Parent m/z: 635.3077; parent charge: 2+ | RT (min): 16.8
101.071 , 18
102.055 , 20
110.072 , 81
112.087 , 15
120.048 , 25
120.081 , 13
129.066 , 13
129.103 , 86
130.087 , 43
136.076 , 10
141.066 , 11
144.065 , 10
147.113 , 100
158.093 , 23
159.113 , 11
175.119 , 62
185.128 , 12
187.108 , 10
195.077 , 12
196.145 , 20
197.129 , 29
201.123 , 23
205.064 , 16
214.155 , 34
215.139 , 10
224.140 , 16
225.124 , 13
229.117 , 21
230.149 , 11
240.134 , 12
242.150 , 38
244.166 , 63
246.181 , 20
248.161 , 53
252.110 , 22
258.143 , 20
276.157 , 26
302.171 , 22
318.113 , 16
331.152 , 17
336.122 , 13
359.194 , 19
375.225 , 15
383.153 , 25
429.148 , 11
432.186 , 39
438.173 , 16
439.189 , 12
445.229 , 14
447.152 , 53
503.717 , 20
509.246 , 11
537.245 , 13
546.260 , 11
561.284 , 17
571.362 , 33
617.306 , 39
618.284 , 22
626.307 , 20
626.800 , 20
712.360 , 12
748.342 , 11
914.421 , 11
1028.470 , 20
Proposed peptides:
  QLNSDAHEEVK	very strong, 99%
Mods: none | Chemical formula: C52H84N16O21 | Precursor mass error: +0.9 ppm | Share of listed intensity explained: 39% | From protein: AMPK1_CBM domain-containing protein (CELE_F46H5.7, H2L049) | Location: 287-297 | Peptide ends: one end was not made by the enzyme | Order not shown by the fragments: Q1-L2, S4-D5, A6-E8
Ions assigned:
101.071 → a1
102.055 → Imm-E
110.072 → Imm-H
129.103 → y1-H2O
130.087 → y1-NH3
147.113 → y1
214.155 → a2
224.140 → b2-H2O
225.124 → b2-NH3
242.150 → b2
246.181 → y2
375.225 → y3
439.189 → b8-H2O²⁺
503.717 → b9-H2O²⁺
626.307 → parent-H2O²⁺
626.800 → parent-NH3²⁺
712.360 → y6
748.342 → b7-H2O
914.421 → y8
1028.470 → y9

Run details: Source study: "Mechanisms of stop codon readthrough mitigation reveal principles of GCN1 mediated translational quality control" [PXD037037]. Species in the dataset: Caenorhabditis elegans and Homo sapiens. The protease here was trypsin. The fragmentation method was HCD, and the measurements were made on Q Exactive HF.